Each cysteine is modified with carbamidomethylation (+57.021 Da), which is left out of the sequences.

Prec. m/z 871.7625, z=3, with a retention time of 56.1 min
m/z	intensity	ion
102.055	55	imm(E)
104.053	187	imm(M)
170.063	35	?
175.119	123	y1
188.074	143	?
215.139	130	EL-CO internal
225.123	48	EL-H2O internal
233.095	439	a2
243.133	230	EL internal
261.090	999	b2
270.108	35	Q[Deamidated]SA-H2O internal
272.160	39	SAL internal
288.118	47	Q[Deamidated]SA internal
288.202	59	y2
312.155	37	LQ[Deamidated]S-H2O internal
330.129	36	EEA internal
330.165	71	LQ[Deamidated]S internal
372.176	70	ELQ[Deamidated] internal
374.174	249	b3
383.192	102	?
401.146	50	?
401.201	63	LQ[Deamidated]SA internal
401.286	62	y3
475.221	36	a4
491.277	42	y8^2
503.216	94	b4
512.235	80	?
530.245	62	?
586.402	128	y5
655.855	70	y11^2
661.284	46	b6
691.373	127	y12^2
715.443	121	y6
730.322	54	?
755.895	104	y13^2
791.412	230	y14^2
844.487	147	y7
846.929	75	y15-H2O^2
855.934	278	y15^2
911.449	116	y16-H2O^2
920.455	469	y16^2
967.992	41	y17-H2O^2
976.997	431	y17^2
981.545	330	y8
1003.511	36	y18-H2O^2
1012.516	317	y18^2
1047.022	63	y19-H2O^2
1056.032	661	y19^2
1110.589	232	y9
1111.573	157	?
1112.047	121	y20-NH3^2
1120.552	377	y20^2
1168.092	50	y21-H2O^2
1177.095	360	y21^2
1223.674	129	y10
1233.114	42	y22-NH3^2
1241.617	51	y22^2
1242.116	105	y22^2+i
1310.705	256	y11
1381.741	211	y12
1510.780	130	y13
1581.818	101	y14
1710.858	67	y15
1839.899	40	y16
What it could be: {"MELQ[Deamidated]SALEEAEASLEHEEGKILR": 0.99}
Modifications: deamidation on Q4
Formula: C110H181N29O42S
Calculated mass: 2612.2640 Da
Precursor error: +0.7 ppm
Intensity explained: 93%
Bonds covered: 21 of 22
Source protein: Myosin-7 (MYH7, P12883)
Location: 1538-1560
Protein's organism: Homo sapiens
Measured neutral mass: 2612.266 Da
Order not shown by the fragments: G19-K20

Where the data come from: The sample was taken from Homo sapiens. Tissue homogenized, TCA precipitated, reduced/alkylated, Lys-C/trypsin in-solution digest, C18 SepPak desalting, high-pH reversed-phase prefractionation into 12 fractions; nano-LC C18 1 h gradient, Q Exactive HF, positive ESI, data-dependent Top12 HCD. Sample details: material: right atrium biopsy; clinical group: mitral valve regurgitation; fraction: 12. Cleavage enzyme: trypsin. For these spectra the fragmentation method was HCD.